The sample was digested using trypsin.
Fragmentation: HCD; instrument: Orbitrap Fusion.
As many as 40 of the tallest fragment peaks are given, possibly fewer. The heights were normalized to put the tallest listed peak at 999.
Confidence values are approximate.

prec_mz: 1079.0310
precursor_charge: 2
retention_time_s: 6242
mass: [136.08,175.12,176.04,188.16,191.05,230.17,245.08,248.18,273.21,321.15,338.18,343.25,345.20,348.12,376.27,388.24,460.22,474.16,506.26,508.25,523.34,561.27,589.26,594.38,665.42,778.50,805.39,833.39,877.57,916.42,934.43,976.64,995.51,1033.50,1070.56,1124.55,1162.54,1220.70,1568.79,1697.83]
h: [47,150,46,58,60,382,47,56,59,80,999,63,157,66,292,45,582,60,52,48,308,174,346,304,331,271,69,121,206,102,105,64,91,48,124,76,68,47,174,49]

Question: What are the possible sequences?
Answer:
1. [TMT6plex]-DDEPFTVESSLAALDYR 99%

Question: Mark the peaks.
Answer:
  136.08 Imm-Y
  175.12 y1
  230.17 intact tag
  245.08 internal-DE
  321.15 y2-NH3
  338.18 y2
  345.20 b1
  460.22 b2
  561.27 a3
  589.26 b3
  805.39 a5
  833.39 b5
  916.42 b6-H2O
  934.43 b6
  995.51 y9
  1033.50 b7
  1124.55 y10
  1162.54 b8
  1568.79 y14
  1697.83 y15

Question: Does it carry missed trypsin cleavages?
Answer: Missed cleavages: none.

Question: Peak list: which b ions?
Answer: b1, b2, b3, b5, b6, b7 and b8.